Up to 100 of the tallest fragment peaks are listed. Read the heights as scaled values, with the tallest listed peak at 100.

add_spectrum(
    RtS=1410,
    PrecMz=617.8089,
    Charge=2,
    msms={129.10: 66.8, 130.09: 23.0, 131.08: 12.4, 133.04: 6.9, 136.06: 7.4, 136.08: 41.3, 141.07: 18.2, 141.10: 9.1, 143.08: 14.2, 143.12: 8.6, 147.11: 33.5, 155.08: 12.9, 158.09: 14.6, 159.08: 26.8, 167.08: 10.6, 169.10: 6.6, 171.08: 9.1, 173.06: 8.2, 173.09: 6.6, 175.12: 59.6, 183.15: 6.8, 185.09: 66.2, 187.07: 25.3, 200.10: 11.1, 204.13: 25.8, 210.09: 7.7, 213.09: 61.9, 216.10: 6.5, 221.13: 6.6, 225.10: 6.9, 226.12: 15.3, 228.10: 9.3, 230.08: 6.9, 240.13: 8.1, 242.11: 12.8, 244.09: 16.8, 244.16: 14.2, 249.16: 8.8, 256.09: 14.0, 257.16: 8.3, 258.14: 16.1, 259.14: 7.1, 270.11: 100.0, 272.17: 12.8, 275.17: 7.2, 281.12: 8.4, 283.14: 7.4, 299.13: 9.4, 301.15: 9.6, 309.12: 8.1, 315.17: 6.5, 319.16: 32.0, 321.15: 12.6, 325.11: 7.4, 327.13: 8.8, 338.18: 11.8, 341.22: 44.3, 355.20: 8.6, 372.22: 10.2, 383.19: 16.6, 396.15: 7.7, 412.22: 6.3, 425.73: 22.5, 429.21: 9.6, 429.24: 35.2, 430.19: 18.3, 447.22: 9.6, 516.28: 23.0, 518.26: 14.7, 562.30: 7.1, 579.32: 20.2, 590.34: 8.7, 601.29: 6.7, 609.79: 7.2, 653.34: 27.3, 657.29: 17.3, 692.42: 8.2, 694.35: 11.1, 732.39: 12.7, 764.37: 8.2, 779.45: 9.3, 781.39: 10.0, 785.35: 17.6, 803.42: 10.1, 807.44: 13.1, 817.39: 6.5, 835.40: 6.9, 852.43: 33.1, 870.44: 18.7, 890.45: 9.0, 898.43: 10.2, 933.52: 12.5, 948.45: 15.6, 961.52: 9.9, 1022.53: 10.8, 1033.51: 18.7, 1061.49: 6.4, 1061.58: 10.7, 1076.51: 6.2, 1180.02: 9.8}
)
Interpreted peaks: 147.11 y1 | 275.17 y2 | 372.22 y3 | 429.24 y4 | 516.28 y5 | 653.34 y6 | 781.39 y7 | 852.43 y8 | 1022.53 y10 | 213.09 b2 | 270.11 b3 | 383.19 b4 | 129.10 y1-H2O | 130.09 y1-NH3 | 257.16 y2-H2O | 258.14 y2-NH3 | 355.20 y3-NH3 | 412.22 y4-NH3 | 764.37 y7-NH3 | 835.40 y8-NH3 | 185.09 a2 | 242.11 a3 | 283.14 internal GPQ
Peptide matches: {"[Delta:H(2)C(2)]-DAGLAQHSGPQK": "high, 90%"}
Mods: an acetaldehyde adduct on the N-terminus
Calculated monoisotopic mass: 1233.6102 Da
Explained intensity: 37%
Protein: FYVE, RhoGEF and PH domain-containing protein 3 (FGD3, Q5JSP0)
Residues: 146-157
Observed mass: 1233.603 Da

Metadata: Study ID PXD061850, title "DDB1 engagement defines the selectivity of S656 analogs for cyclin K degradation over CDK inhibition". The sample was taken from Homo sapiens. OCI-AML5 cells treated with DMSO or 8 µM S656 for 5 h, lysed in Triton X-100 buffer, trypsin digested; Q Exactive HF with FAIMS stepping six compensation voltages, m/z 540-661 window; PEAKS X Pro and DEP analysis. Experimental condition: strain: OCI-AML5; material: cells. The proteins were cleaved with trypsin. Fragmentation by HCD; spectra measured on Q Exactive HF.